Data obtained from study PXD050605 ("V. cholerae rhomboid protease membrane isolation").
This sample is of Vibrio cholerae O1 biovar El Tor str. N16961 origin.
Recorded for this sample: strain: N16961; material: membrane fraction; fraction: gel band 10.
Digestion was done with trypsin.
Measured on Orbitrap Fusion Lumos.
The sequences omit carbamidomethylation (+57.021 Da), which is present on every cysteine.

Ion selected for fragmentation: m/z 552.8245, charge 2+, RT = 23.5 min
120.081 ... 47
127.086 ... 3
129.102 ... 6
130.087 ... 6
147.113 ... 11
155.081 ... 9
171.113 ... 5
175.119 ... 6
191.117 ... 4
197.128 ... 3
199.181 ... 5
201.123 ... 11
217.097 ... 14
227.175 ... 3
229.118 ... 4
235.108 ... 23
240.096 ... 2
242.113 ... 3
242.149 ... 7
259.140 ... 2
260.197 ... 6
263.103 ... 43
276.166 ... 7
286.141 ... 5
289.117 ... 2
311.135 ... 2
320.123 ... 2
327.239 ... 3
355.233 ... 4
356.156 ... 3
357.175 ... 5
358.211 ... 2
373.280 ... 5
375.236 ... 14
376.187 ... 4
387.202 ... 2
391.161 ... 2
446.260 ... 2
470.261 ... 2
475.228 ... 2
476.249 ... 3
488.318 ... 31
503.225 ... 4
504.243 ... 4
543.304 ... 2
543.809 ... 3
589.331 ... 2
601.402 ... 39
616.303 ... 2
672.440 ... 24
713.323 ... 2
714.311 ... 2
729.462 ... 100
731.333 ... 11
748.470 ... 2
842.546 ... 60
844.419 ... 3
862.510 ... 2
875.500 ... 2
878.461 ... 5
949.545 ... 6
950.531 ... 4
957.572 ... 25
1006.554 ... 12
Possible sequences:
1) FDLGALLVTR | 99%
Modifications: none; Calculated monoisotopic mass: 1103.6339 Da; Error: +0.5 ppm; Explained intensity: 75%; Source protein: Bifunctional protein HldE (hldE, A5F5J2); Residues: 223-232; Organism: Vibrio cholerae; Observed mass: 1103.634 Da
Interpreted peaks:
120.081 immonium F
171.113 int. LG
175.119 y1
199.181 int. LL-28
201.123 int. VT
227.175 int. LL
229.118 int. DL
235.108 a2
242.149 int. LGA
259.140 y2-17
263.103 b2
276.166 y2
286.141 int. DLG
355.233 int. LGAL
357.175 int. DLGA
358.211 y3-17
375.236 y3
376.187 b3
476.249 a5
488.318 y4
504.243 b5
601.402 y5
672.440 y6
729.462 y7
842.546 y8
957.572 y9